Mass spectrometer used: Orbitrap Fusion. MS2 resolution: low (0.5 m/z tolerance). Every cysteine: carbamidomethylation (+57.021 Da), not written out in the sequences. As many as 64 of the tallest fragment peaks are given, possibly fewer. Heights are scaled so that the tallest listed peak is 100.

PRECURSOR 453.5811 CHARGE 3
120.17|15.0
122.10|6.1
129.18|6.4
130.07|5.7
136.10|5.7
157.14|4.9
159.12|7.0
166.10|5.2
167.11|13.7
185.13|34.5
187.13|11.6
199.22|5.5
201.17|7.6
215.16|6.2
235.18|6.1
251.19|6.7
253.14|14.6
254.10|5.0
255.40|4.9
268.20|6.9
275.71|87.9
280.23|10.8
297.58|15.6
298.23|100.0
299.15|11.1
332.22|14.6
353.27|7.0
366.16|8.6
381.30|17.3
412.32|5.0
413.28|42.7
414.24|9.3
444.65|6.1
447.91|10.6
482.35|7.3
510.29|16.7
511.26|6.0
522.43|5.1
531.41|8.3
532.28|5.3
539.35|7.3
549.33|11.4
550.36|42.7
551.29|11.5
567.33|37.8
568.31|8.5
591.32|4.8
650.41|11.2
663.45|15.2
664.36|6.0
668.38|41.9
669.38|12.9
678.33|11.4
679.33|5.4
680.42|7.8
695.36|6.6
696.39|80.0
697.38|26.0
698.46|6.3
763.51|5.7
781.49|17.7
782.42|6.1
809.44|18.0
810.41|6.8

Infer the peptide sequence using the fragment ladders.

Since the precursor at m/z 453.5811 has charge 3+, its neutral mass is 1357.721 Da.

Stepping through the y ions from the C-terminus, beginning from water plus a proton (19.018):
y? 185.13: +166.11 = a gap (residues unknown)
y? 298.23: +113.10 = L/I
y? 413.28: +115.05 = D
y? 550.36: +137.08 = H
y? 663.45: +113.09 = L/I
Last y ion to whole peptide (MH+): 695.28 = a gap (residues unknown)

b ladder as read from the N-terminus, with a proton (1.007) as the base:
b? 268.20: +267.19 = a gap (residues unknown)
b? 381.30: +113.10 = L/I
b? 510.29: +128.99 = E
b? 567.33: +57.04 = G
b? 696.39: +129.06 = E
b? 809.44: +113.05 = L/I

Together the steps give {267.19}LEGELHDL{166.11}, with each open stretch written as its mass. Read L as L or I.

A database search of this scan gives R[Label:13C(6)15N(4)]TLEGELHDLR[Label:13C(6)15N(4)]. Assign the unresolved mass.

R[Label:13C(6)15N(4)]T weighs 267.157, for the gap of 267.19.
R[Label:13C(6)15N(4)] weighs 166.109, for the gap of 166.11.
Total: 1357.722 Da calculated, 1357.721 Da from the precursor.

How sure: firm
Peak assignments: y1+ 185.13; y2+ 298.23; y3+ 413.28; y4+ 550.36; y5+ 663.45; y5++ 332.22; b2+ 268.20; b3+ 381.30; b4+ 510.29; b5+ 567.33; b6+ 696.39; b7+ 809.44; b9++ 531.41; y1-H2O+ 167.11; y2-H2O+ 280.23; b2-NH3+ 251.19; b5-H2O+ 549.33; b6-H2O+ 678.33; a3+ 353.27; a4+ 482.35; parent-H2O+++ 447.91; y3+ isotope 414.24; b4+ isotope 511.26; y4+ isotope 551.29; b5+ isotope 568.31; y5+ isotope 664.36; b6+ isotope 697.38; b7+ isotope 810.41